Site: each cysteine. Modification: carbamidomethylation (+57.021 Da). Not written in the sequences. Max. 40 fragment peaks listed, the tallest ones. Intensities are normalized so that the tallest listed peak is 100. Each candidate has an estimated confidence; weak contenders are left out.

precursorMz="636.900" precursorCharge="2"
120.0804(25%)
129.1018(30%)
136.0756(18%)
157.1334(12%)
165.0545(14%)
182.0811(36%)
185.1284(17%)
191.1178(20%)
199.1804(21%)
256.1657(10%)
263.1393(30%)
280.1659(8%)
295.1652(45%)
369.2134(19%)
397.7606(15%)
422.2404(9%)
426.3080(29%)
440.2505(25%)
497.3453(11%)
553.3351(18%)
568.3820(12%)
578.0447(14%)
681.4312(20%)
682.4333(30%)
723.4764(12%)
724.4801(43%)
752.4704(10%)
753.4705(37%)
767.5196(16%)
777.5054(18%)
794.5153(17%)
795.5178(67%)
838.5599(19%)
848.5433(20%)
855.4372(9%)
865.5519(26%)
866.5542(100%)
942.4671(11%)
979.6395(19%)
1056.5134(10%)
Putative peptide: LAKLPTVAAIIY 99%
Molecular formula: C62H105N13O15; Share of listed intensity explained: 33%; Bonds covered: 7 of 11; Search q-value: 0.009; Protein's organism: Caenorhabditis elegans
Peak labels:
| m/z | ion |
|---|---|
| 182.0811 | y1 |
| 295.1652 | y2 |
| 185.1284 | b2 |
| 426.3080 | b4 |
| 723.4764 | b7 |
| 794.5153 | b8 |
| 397.7606 | b8++ |
| 865.5519 | b9 |
| 157.1334 | a2 |
| 256.1657 | int(AAI) |
| 369.2134 | int(PTVA) |
| 440.2505 | int(PTVAA) |
| 553.3351 | int(PTVAAI) |
| 136.0756 | imm Y |

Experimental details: The sample originates from Caenorhabditis elegans. Protease: chymotrypsin.